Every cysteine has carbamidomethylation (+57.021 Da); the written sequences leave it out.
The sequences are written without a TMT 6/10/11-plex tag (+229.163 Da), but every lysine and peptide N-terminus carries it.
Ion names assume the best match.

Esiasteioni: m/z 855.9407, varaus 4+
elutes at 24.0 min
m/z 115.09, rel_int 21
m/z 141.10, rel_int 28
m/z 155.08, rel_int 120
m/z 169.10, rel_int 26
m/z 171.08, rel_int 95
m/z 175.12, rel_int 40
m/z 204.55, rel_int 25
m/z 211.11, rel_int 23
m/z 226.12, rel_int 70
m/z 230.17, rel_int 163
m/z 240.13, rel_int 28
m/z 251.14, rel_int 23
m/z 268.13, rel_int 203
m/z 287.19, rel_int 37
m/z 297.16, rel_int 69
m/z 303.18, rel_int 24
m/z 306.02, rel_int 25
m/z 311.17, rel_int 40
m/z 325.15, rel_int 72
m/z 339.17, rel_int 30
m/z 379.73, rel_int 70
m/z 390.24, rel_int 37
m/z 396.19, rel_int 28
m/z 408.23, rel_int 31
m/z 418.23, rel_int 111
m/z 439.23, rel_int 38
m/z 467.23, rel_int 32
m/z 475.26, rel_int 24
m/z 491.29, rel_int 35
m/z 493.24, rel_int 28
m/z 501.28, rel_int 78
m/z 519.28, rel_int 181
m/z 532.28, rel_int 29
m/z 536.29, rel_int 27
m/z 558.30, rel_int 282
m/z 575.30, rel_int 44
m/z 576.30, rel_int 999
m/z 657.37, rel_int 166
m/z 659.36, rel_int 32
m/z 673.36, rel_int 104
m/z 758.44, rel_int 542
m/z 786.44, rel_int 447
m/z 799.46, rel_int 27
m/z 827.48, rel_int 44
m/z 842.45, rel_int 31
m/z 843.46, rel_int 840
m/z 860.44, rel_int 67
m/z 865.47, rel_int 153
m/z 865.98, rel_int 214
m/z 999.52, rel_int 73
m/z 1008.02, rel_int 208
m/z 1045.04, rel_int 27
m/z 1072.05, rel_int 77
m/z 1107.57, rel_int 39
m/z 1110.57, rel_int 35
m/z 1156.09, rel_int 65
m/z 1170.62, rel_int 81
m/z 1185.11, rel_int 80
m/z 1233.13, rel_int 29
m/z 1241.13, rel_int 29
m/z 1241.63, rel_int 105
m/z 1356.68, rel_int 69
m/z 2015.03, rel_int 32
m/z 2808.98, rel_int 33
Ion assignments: no assignments
Peptide: not identified
Measured neutral mass: 3419.734 Da

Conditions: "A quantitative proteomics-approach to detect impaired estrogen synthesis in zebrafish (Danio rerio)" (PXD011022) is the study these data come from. The specimen is from Danio rerio. Sample conditions: material: testis; time: 21 days exposure. Protease: trypsin. The instrument used was Q Exactive.